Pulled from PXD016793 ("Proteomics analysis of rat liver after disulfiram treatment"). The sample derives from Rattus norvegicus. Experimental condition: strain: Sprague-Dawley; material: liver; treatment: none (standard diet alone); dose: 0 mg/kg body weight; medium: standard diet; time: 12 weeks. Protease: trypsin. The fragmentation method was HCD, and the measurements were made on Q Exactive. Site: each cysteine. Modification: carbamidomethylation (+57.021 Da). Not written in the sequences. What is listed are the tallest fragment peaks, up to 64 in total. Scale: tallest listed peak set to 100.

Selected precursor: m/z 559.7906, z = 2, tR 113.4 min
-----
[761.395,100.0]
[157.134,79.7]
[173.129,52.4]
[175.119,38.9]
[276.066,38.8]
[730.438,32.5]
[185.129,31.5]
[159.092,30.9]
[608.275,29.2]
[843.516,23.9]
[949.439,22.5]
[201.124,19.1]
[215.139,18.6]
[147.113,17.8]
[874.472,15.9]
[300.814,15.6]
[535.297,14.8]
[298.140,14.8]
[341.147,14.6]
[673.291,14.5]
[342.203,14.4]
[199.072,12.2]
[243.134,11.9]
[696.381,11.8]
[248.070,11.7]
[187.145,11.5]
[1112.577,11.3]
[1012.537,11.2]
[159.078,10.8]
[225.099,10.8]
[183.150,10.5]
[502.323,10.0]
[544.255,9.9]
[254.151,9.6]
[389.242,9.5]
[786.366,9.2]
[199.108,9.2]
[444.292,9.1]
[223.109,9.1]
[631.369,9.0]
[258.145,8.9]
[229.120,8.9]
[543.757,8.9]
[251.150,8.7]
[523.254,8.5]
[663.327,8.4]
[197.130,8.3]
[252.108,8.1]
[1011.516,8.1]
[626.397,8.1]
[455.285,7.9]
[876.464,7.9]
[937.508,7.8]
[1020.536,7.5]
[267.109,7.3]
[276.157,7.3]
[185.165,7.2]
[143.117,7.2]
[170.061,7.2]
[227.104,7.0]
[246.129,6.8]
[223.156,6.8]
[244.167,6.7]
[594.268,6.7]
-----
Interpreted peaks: 147.113 -> y1 +K; 276.157 -> y2 +E; 389.242 -> y3 +L; 502.323 -> y4 +L; 631.369 -> y5 +E; 730.438 -> y6 +V; 843.516 -> y7 +L; 276.066 -> b2 +DC; 258.145 -> y2-H2O; 248.070 -> a2
Sequences that fit:
* DCLVELLEK (0.99)
Chemical formula: C48H83N11O17S
Calculated monoisotopic mass: 1117.5689 Da
Mass error: -2.0 ppm
Bonds covered: 7 of 8
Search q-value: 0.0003
Taxon: Rattus norvegicus